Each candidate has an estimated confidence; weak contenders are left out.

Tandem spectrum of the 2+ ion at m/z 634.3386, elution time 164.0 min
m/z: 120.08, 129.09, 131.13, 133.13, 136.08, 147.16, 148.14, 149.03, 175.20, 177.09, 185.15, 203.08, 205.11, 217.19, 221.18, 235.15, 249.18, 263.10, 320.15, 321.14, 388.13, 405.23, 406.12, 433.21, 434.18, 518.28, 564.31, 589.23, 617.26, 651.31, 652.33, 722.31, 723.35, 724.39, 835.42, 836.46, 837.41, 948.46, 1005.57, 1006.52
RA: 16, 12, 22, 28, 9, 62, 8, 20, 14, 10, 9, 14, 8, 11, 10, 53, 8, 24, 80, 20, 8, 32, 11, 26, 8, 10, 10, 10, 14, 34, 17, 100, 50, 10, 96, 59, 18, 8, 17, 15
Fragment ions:
y1 175.20
y4 564.31
y5 651.31
y6 722.31
y7 835.42
y8 948.46
y9 1005.57
b2 263.10
b3 320.15
b4 433.21
b6 617.26
a2 235.15
a4 405.23
a5 518.28
immonium F 120.08
b4 isotope 434.18
y5 isotope 652.33
y6 isotope 723.35
y7 isotope 836.46
Leading candidate: N[Deamidated]FGLIASFLER
Certainty: 98%
Mods: deamidation on N1
Elemental formula: C59H90N14O17
Calculated mass: 1266.6608 Da
Precursor error: +1.4 ppm
Bond coverage: 7 of 10
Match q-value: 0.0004
Organism: Mus musculus
Precursor neutral mass: 1266.663 Da
Order not fixed by the main ion series: N1-F2, F8-E10

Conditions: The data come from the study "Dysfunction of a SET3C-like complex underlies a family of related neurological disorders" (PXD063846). The sample analysed here came from Mus musculus. Proteins were cut into peptides with trypsin. Fragmented by HCD. Fragment masses are of low resolution, good to about 0.5 m/z.